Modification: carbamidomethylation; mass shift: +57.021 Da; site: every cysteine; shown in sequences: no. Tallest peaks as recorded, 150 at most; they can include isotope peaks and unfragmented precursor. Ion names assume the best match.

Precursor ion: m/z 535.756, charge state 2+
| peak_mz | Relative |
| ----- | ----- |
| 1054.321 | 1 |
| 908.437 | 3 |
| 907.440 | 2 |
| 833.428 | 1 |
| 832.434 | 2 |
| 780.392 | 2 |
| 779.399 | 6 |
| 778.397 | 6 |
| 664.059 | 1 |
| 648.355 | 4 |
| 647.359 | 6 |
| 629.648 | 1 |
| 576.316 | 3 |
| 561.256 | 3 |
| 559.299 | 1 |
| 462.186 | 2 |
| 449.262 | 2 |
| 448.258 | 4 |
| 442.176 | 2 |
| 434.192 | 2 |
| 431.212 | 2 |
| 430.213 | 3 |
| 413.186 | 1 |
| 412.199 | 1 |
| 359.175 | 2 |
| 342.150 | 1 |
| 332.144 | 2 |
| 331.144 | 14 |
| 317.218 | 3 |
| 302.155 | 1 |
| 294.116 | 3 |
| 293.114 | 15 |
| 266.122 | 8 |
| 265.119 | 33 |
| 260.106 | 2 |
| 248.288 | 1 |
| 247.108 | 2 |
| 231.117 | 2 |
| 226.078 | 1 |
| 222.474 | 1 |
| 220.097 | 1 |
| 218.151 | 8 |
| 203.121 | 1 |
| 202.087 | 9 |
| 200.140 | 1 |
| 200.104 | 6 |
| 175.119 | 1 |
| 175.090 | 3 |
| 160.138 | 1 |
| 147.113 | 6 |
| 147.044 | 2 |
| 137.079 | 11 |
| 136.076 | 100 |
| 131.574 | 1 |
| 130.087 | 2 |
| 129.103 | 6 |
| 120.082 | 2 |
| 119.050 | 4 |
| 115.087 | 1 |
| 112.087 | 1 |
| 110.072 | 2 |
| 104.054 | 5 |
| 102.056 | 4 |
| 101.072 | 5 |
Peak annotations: 101.072 -> Imm-Q | 102.056 -> Imm-E | 104.054 -> Imm-M | 129.103 -> y(1)-H2O | 130.087 -> y(1)-NH3 | 136.076 -> Imm-Y | 137.079 -> Imm-Y 13C | 147.113 -> y(1) | 200.104 -> AQ internal | 200.140 -> y(2)-H2O | 203.121 -> MV-CO internal | 218.151 -> y(2) | 231.117 -> MV internal | 260.106 -> QM internal | 265.119 -> a(2) | 266.122 -> a(2) 13C | 293.114 -> b(2) | 294.116 -> b(2) 13C | 302.155 -> MVA internal | 317.218 -> y(3) | 331.144 -> MAQ internal | 332.144 -> MAQ internal 13C | 359.175 -> QMV internal | 430.213 -> AQMV internal | 448.258 -> y(4) | 449.262 -> y(4) 13C | 462.186 -> MAQM internal | 576.316 -> y(5) | 647.359 -> y(6) | 648.355 -> y(6) 13C | 778.397 -> y(7) | 779.399 -> y(7) 13C | 780.392 -> y(7) 13C2 | 907.440 -> y(8)
Call: YEMAQMVAK 0.99
Calculated monoisotopic mass: 1069.4936 Da
Cleavages seen: 8 of 8
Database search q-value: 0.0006

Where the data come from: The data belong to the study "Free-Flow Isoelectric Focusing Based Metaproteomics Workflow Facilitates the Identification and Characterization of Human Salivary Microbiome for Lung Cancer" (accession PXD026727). The protease used was trypsin. Fragmentation was carried out by HCD, with Q Exactive Plus as the instrument.